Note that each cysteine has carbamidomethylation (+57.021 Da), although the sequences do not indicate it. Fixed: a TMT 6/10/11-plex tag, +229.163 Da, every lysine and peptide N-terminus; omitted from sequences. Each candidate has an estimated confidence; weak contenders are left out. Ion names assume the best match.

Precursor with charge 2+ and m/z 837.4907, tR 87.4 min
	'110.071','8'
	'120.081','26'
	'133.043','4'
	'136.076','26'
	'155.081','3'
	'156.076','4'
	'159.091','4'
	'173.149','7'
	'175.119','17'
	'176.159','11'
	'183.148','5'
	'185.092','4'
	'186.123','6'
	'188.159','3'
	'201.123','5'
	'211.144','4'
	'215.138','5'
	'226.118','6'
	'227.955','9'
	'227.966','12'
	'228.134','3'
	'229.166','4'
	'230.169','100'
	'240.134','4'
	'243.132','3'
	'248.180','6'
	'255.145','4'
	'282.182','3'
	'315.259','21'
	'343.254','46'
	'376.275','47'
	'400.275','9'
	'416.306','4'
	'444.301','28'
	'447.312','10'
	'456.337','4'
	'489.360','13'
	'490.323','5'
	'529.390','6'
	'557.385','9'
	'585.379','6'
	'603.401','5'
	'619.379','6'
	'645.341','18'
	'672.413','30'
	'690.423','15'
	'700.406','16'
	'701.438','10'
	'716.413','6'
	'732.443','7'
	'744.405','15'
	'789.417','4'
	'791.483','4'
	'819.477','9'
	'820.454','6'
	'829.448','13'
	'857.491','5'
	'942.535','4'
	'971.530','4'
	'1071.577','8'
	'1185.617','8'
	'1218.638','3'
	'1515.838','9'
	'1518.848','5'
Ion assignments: y1+ (376.275), y2+ (489.360), y3+ (603.401), y4+ (732.443), y8+ (1218.638), b1+ (343.254), b2+ (456.337), b3+ (585.379), b4+ (700.406), b5+ (829.448), b6+ (942.535), b7+ (1071.577), b8+ (1185.617), a1+ (315.259), a3+ (557.385), a4+ (672.413), intact tag (230.169)
Call: LLEDEIENLK [0.99]
Modified residues: only the fixed ones | Formula: C69[13C]8H130N14[15N]2O24 | Theoretical neutral mass: 1672.9653 Da | Bonds covered: 9 of 9

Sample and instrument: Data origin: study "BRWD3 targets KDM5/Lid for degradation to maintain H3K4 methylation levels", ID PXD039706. The origin of the sample is Drosophila melanogaster. The sample: material: embryos; time: 18-24 h after egg laying; extract: anti-HA immunoprecipitation; mixed conditions: BRWD3-HA IP and Oregon-R control IP, 3 replicates each. Protease: trypsin. Note that the data were acquired on Orbitrap Fusion with HCD fragmentation.